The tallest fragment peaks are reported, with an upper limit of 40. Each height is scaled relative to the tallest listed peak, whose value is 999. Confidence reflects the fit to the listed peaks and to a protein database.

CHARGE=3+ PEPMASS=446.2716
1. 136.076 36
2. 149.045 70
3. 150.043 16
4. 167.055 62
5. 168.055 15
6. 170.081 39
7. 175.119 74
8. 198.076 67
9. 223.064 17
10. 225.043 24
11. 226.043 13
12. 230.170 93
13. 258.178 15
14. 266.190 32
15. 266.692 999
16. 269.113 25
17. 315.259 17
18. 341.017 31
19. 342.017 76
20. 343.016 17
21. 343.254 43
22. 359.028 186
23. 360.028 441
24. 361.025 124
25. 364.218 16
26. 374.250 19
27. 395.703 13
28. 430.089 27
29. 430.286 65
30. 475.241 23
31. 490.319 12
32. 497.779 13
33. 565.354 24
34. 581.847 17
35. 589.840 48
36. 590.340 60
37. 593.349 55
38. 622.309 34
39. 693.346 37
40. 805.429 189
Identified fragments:
136.076,Imm-Y
175.119,y1
230.170,intact tag
258.178,y2-NH3++
266.692,y2++
315.259,a1
343.254,b1
364.218,y4-NH3++
430.286,b2
497.779,y6++
565.354,a3
581.847,b6++
593.349,b3
805.429,b5
Top candidate: [TMT6plex]-LSYPDK[TMT6plex]R
Conf.: 0.98
Mods: a TMT 6/10/11-plex tag on the N-terminus and a TMT 6/10/11-plex tag on K6
Precursor mass error: +1.0 ppm
Backbone bonds with an ion: 5 of 6
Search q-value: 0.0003
Source protein: UDP-N-acetylmuramate--L-alanine ligase (murC, A0ABX6NFP6)
Observed mass: 1335.793 Da
Residues whose order the peaks leave open: P4-D5

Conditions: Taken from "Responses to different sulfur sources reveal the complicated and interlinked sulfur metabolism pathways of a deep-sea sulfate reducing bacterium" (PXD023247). Material from Oceanidesulfovibrio marinus was analysed. Sample conditions: run type: fraction series; strain: CS1; material: cells. Protein digestion was performed with trypsin. The fragmentation method was HCD, and the measurements were made on Q Exactive Plus.